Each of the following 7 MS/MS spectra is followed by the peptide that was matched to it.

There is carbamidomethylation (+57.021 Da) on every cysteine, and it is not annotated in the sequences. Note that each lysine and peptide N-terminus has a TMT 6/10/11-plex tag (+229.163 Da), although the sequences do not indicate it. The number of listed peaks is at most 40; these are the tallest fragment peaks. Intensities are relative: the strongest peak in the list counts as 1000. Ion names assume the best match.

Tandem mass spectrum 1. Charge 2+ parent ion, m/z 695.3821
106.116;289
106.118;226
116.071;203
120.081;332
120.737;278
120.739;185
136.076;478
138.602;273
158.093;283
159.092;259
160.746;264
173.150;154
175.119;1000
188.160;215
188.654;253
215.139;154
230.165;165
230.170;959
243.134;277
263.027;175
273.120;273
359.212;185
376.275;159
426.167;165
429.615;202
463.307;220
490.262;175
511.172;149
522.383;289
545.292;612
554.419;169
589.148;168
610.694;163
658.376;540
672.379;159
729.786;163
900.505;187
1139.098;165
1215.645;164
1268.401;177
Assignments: {"y1": 175.12, "y4": 490.26, "b2": 545.29, "b3": 658.38, "b5": 900.51, "b8": 1215.65, "y1-NH3": 158.09, "y2-NH3": 273.12, "W immonium": 159.09, "whole tag": 230.17}
Putative IDs:
* WELIESLDR: highly likely, 95%
Error: -0.4 ppm | Intensity explained: 41% | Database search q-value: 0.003 | Measured neutral mass: 1388.750 Da

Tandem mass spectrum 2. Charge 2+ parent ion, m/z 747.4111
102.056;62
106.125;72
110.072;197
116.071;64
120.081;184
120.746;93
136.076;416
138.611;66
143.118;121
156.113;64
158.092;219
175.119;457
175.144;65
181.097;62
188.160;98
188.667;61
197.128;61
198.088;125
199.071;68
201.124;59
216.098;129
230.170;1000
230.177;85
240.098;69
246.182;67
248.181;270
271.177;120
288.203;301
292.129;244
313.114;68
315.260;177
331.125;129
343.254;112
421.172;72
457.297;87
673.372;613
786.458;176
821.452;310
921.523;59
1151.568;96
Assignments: {"y1": 175.12, "y2": 288.20, "y6": 821.45, "y9": 1151.57, "b1": 343.25, "b2": 457.30, "b4": 673.37, "b5": 786.46, "y1-NH3": 158.09, "y2-NH3": 271.18, "a1": 315.26, "int. NT-H2O": 198.09, "int. NT": 216.10, "int. YQ": 292.13, "int. NTD-H2O": 313.11, "int. NTD": 331.13, "int. YQE": 421.17, "E immonium": 102.06, "Y immonium": 136.08, "whole tag": 230.17}
Putative IDs:
* INTDIYQELR: almost certain, 99%
Error: -0.8 ppm | Intensity explained: 72% | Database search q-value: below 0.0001 | Measured neutral mass: 1492.808 Da

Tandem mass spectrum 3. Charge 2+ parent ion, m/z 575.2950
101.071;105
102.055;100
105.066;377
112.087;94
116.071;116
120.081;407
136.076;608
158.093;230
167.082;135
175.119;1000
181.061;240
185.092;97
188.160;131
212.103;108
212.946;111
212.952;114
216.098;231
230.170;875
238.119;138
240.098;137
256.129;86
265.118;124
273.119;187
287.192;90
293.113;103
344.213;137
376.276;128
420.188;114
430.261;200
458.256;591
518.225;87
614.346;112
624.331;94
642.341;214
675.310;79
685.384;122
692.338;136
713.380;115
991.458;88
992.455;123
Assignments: {"y1": 175.12, "y6": 692.34, "b1": 287.19, "b2": 344.21, "b3": 458.26, "b5": 642.34, "b6": 713.38, "y1-NH3": 158.09, "y2-NH3": 273.12, "y3-NH3": 420.19, "y6-NH3": 675.31, "b5-H2O": 624.33, "a3": 430.26, "a5": 614.35, "a6": 685.38, "int. PS-H2O": 167.08, "int. PS": 185.09, "int. NP": 212.10, "int. PSA-H2O": 238.12, "int. PSA": 256.13, "int. PSAFD": 518.23, "R-NH3 immonium": 112.09, "F immonium": 120.08, "whole tag": 230.17}
Putative IDs:
* GGNPSAFDR: almost certain, 99%
Error: -2.0 ppm | Intensity explained: 66% | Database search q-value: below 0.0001 | Measured neutral mass: 1148.575 Da

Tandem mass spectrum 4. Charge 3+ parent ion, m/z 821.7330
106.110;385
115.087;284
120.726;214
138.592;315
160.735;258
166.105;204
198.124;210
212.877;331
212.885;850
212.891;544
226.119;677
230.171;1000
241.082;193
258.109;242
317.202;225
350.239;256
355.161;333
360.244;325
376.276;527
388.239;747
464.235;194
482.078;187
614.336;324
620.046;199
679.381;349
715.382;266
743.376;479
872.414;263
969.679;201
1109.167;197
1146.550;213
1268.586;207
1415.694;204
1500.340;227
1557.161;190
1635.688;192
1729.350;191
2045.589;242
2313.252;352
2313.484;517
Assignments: {"y1": 376.28, "y4": 679.38, "b1": 317.20, "b2": 388.24, "b4": 614.34, "b5": 743.38, "b6": 872.41, "a2": 360.24, "a5": 715.38, "int. EPQ": 355.16, "whole tag": 230.17}
Putative IDs:
* SAPEEENEPQEESVSSEK: highly likely, 90%
Error: +2.8 ppm | Intensity explained: 36% | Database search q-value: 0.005 | Measured neutral mass: 2462.177 Da

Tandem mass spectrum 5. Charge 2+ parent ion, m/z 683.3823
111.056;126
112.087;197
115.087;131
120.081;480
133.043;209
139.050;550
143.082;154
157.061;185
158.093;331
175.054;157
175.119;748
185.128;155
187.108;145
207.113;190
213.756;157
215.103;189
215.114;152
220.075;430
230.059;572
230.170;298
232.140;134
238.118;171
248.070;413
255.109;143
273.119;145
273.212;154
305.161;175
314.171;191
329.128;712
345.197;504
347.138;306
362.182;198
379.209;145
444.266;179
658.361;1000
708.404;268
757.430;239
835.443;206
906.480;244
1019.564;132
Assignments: {"y1": 175.12, "y6": 708.40, "b1": 345.20, "b2": 444.27, "b4": 658.36, "b5": 757.43, "y1-NH3": 158.09, "y2-NH3": 305.16, "int. VVD": 314.17, "R-NH3 immonium": 112.09, "F immonium": 120.08, "whole tag": 230.17}
Putative IDs:
* DVVDVVTSFR: almost certain, 99%
Error: -0.2 ppm | Intensity explained: 41% | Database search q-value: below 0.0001 | Measured neutral mass: 1364.750 Da

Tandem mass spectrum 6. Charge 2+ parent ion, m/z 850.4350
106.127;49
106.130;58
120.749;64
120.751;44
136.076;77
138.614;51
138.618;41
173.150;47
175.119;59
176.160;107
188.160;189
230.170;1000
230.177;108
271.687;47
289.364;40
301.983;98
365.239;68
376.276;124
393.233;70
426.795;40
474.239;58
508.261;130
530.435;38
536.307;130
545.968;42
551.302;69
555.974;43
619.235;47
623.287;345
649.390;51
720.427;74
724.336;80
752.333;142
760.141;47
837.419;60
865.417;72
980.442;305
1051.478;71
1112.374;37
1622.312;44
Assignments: {"y1": 376.28, "y2": 536.31, "y3": 649.39, "y4": 720.43, "b1": 393.23, "b2": 508.26, "b3": 623.29, "b4": 752.33, "b5": 865.42, "b6": 980.44, "b7": 1051.48, "a1": 365.24, "a4": 724.34, "a5": 837.42, "Y immonium": 136.08, "whole tag": 230.17}
Putative IDs:
* YDDELDALCK: almost certain, 99%
Error: +0.8 ppm | Intensity explained: 66% | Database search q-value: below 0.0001 | Measured neutral mass: 1698.855 Da

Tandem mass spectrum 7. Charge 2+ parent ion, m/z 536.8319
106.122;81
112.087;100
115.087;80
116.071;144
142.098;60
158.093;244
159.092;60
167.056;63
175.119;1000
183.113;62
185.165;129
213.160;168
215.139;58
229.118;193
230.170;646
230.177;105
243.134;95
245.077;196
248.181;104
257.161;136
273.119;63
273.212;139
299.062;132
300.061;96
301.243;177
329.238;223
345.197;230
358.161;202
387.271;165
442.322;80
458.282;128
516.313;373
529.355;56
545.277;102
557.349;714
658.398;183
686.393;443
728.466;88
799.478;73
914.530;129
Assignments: {"y1": 175.12, "y3": 387.27, "y4": 516.31, "b1": 329.24, "b2": 442.32, "b3": 557.35, "b4": 686.39, "b5": 799.48, "y1-NH3": 158.09, "y2-NH3": 257.16, "a1": 301.24, "a3": 529.36, "a4": 658.40, "int. LV-CO": 185.17, "int. LV": 213.16, "int. EL-CO": 215.14, "int. ID": 229.12, "int. EL": 243.13, "int. DE": 245.08, "int. IDE": 358.16, "R-NH3 immonium": 112.09, "whole tag": 230.17}
Putative IDs:
* VIDELVR: almost certain, 99%
Error: +0.1 ppm | Intensity explained: 75% | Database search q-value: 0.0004 | Measured neutral mass: 1071.649 Da

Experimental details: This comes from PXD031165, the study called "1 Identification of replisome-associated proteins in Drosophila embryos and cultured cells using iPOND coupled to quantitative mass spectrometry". The sample was taken from Drosophila melanogaster. Recorded for this sample: material: whole embryos; time: 3-5 h after egg laying (post-MZT); extract: iPOND streptavidin pull-down of EdU-labelled nascent chromatin; multiplexed conditions: EdU pulse and thymidine chase replicates. enzyme=trypsin. Acquired with HCD fragmentation.